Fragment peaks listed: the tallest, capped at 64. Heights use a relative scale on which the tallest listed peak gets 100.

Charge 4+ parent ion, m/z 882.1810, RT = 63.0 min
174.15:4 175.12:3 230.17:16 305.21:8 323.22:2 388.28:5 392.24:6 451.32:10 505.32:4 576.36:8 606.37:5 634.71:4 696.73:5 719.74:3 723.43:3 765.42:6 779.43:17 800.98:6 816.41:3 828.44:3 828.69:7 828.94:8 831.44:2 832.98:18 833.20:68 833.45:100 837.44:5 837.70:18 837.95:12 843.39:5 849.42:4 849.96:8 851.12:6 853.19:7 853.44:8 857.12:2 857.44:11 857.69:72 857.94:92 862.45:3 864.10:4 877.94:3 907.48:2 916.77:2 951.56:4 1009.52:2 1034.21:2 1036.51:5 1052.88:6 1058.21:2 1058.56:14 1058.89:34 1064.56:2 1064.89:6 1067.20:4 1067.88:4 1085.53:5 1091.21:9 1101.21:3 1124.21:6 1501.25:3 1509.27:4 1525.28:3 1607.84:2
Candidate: [TMTpro]-SLAFDS[Phospho]EHS[Phospho]ADEK[TMTpro]EK[TMTpro]PC[Carbamidomethyl]AK[TMTpro] [confident]
PTMs: a TMTpro tag on the N-terminus, phosphorylation on S6, phosphorylation on S9, a TMTpro tag on K13, a TMTpro tag on K15, carbamidomethylation on C17 and a TMTpro tag on K19; Mass error: -13.0 ppm; Matched intensity: 35%; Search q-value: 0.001; Order taken from the database: D5-S9, A10-D11, E12-E14, P16-A18
Fragment matches:
intact tag	305.21
b1	392.24
y1	451.32
b2	505.32
b3	576.36
y5^2	606.37
y8^3	634.71
y10^3	696.73
b4	723.43
y4	779.43
p-98^4	857.69
p-98^4 isotope	857.94
p-17^4	877.94
b6-98	907.48
y8^2	951.56
b7-98	1036.51

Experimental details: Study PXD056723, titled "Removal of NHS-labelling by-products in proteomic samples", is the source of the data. Species listed for the study: Homo sapiens and Bos taurus. Sample details: strain: Expi293; material: cell line tryptic peptides; treatment: pooled quench conditions; extract: phosphopeptide enriched (Zr IMAC); pooled channels: Tris, hydroxylamine, methylamine quench. Digest: trypsin. Instrument used: Orbitrap Ascend. Fragmentation used: HCD.